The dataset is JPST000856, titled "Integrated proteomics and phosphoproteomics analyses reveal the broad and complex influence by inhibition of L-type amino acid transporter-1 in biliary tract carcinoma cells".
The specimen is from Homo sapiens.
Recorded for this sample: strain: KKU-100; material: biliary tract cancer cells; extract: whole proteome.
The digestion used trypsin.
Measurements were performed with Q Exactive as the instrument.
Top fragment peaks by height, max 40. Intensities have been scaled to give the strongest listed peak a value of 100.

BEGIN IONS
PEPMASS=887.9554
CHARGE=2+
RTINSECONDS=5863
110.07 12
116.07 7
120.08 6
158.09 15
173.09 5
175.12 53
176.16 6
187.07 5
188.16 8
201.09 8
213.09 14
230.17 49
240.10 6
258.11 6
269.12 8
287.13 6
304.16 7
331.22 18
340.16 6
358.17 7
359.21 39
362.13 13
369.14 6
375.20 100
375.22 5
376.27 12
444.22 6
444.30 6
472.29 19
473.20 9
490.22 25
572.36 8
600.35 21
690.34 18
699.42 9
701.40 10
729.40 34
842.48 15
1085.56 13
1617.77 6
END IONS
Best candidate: (+229.16)-ELQELQDSLN(+0.98)AER - 0.99
PTMs: a TMT 6/10/11-plex tag on the N-terminus and deamidation on N10; Formula: C71[13C]4H124N19[15N]O29; Theoretical neutral mass: 1773.8948 Da; Precursor mass error: +0.8 ppm; Intensity explained: 80%; Backbone bonds with an ion: 10 of 12; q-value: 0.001; Neutral mass: 1773.896 Da; Order taken from the database: Q6-D7, S8-L9
Peak identities: y(1) = 175.12; y(2) = 304.16; y(3) = 375.20; y(4) = 490.22; y(6) = 690.34; b(1) = 359.21; b(2) = 472.29; b(3) = 600.35; b(4) = 729.40; b(5) = 842.48; b(7) = 1085.56; y(1)-NH3 = 158.09; y(2)-NH3 = 287.13; y(3)-NH3 = 358.17; y(4)-NH3 = 473.20; a(1) = 331.22; a(2) = 444.30; a(3) = 572.36; a(4) = 701.40; AE-CO internal = 173.09; N(+0.98)A internal = 187.07; AE internal = 201.09; QE-H2O internal = 240.10; QE internal = 258.11; whole tag = 230.17